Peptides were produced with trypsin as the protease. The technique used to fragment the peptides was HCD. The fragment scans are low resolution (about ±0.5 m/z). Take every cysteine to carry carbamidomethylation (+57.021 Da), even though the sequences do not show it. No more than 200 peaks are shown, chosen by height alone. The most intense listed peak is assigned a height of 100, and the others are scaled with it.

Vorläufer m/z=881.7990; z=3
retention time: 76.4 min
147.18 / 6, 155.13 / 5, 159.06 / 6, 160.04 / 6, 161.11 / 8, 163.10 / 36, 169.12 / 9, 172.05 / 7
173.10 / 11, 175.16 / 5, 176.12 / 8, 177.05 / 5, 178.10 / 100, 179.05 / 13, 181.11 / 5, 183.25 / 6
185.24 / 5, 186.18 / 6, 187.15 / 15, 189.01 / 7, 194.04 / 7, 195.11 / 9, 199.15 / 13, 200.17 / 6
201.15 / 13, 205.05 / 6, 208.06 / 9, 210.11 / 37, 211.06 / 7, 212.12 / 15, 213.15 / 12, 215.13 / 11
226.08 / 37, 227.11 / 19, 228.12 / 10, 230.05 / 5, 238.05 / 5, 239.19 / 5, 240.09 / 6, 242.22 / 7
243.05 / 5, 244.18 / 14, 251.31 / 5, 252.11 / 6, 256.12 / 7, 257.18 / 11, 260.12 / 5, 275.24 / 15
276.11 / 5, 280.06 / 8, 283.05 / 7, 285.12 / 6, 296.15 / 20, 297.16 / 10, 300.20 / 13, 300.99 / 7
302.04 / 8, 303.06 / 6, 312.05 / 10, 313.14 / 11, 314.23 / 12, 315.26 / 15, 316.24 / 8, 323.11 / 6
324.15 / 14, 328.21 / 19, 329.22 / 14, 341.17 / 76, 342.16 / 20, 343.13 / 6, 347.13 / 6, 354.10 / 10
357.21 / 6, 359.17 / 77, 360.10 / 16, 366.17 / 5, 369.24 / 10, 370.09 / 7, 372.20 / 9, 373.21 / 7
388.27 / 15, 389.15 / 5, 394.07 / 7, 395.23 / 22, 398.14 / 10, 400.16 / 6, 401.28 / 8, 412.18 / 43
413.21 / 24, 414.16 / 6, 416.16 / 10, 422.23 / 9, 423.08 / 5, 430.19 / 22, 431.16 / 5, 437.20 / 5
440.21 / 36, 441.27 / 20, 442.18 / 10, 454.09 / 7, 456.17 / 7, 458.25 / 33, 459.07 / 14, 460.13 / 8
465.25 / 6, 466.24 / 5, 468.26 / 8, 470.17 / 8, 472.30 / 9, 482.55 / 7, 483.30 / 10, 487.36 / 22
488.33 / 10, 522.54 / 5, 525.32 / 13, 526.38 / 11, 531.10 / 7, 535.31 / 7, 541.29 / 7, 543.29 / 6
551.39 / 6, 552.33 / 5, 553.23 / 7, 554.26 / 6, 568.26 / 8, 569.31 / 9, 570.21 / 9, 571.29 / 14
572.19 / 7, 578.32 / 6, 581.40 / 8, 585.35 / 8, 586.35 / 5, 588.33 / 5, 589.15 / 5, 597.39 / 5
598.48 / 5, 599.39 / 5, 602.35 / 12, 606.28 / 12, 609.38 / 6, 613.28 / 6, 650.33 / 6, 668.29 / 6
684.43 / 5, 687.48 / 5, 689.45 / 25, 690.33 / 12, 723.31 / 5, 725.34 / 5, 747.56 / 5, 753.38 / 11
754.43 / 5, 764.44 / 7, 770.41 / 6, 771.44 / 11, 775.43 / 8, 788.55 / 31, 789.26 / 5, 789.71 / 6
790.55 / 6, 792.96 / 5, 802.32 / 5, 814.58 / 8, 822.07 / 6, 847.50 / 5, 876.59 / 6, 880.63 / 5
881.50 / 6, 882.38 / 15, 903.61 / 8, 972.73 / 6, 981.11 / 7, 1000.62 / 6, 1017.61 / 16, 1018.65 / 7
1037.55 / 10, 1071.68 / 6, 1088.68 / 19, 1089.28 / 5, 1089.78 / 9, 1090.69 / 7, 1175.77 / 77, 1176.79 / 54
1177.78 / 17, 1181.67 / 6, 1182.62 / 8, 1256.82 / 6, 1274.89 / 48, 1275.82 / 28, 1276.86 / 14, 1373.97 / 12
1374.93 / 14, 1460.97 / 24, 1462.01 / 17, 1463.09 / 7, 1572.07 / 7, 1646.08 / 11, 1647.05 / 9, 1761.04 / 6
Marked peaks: b3 359.17, y11 1175.77, b3-H2O 341.17, y11 M+1 1176.79, y12 1274.89, b2-H2O 226.08, b4-H2O 440.21, b4 458.25, y7 788.55, y12 M+1 1275.82, y6 689.45, y14 1460.97, y4 487.36, y10 1088.68, y14 M+1 1462.01, b3 M+1 360.10, y9 1017.61, y2 275.24, y3 388.27, b5 571.29, b2 244.18, y13 1373.97, y5 602.35, y6 M+1 690.33, b7-H2O 753.38, y16 1646.08, b7 771.44, b10-H2O or y20++ 1037.55, y16 M+1 1647.05, y8 903.61, y9 M+1 1018.65, b5 M+1 572.19, y1 147.18, y9-NH3 1000.62, y10-NH3 1071.68, y13++ 687.48, b6 684.43, y3 M+1 389.15
Sequence: ENDVIISINGQSVVSANDVSDVIKK
Confidence: 0.99
PTMs: none | Precursor error: -0.4 ppm | Explained intensity: 35% | Bonds covered: 21 of 24 | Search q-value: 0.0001 | Observed mass: 2642.375 Da